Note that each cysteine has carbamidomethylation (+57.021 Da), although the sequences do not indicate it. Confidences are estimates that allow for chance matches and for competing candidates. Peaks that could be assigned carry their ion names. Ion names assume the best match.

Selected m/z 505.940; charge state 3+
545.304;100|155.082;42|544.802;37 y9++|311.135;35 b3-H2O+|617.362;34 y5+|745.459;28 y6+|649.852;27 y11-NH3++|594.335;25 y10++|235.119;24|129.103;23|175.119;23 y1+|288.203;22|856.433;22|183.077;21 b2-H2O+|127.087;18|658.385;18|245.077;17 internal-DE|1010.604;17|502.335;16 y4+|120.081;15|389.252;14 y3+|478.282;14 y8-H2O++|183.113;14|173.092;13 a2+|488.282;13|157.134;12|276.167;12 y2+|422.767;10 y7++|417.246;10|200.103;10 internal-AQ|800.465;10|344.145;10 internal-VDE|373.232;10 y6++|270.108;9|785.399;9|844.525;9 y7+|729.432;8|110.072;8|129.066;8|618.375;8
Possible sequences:
1) EAQVDEVKDLITR, 0.99
Modified residues: none
Matched intensity: 47%
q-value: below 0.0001
Residues whose order the peaks leave open: E1-Q3, D5-E6

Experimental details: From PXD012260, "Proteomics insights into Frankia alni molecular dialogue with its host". organism=Frankia alni ACN14a. The sample: strain: ACN14a. The proteins underwent trypsin digestion. Acquisition was done on Q Exactive.